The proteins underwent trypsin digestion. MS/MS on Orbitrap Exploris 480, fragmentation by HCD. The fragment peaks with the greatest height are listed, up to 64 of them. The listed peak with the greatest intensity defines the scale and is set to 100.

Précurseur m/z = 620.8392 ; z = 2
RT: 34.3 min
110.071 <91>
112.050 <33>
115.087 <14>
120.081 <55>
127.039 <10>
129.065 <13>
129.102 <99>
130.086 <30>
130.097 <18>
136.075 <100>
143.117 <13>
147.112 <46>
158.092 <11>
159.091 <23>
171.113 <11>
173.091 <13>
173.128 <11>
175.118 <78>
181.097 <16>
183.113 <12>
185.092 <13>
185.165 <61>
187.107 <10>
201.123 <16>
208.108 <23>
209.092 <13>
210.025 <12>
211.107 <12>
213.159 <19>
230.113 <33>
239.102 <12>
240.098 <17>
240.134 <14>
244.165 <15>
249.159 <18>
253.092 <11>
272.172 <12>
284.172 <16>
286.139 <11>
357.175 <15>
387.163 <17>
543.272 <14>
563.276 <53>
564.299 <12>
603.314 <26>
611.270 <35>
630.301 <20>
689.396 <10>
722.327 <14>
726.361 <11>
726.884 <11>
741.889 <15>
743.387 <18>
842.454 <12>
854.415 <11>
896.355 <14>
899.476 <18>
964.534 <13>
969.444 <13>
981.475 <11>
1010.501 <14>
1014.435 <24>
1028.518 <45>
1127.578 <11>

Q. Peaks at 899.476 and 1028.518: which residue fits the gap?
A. The peaks are 129.042 apart, matching glutamate (E) with residue mass 129.043.

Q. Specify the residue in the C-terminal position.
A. K (lysine).

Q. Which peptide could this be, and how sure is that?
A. IVEGVISHQMK (high, 98%)

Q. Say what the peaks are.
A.
mz,ion
110.071,imm. H
129.102,y1-H2O
130.086,y1-NH3
147.112,y1
185.165,a2
213.159,b2
286.139,int. VEG
543.272,y4
564.299,y10 2+
630.301,y5
726.361,y6-NH3
743.387,y6
842.454,y7
899.476,y8
1010.501,y9-H2O
1028.518,y9
1127.578,y10

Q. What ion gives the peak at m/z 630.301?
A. For m/z 630.301, the assignment is y5: the last 5 residues (SHQMK), charge 1+.

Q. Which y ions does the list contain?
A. y1, y4, y5, y6, y7, y8, y9 and y10.

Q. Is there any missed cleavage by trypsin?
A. No site was missed.